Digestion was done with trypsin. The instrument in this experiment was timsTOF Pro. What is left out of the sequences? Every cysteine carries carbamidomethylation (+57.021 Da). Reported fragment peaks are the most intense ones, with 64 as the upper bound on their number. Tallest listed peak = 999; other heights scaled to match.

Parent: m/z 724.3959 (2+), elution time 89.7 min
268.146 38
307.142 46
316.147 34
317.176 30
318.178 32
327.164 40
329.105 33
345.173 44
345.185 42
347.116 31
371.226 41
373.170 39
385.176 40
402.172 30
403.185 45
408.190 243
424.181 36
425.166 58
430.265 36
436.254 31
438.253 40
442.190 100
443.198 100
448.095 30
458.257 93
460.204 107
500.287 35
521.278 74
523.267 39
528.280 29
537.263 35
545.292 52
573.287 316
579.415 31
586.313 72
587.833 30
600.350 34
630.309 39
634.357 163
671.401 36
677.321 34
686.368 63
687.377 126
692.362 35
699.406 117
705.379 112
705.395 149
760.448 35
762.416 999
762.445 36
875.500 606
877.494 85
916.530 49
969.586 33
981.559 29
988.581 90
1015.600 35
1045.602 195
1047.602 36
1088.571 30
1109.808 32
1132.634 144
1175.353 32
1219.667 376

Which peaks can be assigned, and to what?
y2: 307.14
b3: 316.15
internal ISSG: 345.17
internal SGLI: 371.23
b4-H2O: 385.18
b4: 403.19
y3: 408.19
y8^2: 438.25
b5-H2O: 442.19
b5: 460.20
y4: 521.28
a6: 545.29
b6: 573.29
y5: 634.36
b7: 686.37
y6-H2O: 687.38
y6: 705.40
y7: 762.42
y8: 875.50
y9: 988.58
y10: 1045.60
y11: 1132.63
y12: 1219.67

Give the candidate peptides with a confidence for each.
DISSGLIGALLTCK (confidence 99%)

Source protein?
ferroxidase (LOC113109479, A0A6P6Q5T0, Carassius auratus), residues 188 to 201; the same sequence is also encoded elsewhere (other genes: 38).

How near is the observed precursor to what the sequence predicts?
Theory gives m/z 724.3949; the error is then +1.4 ppm.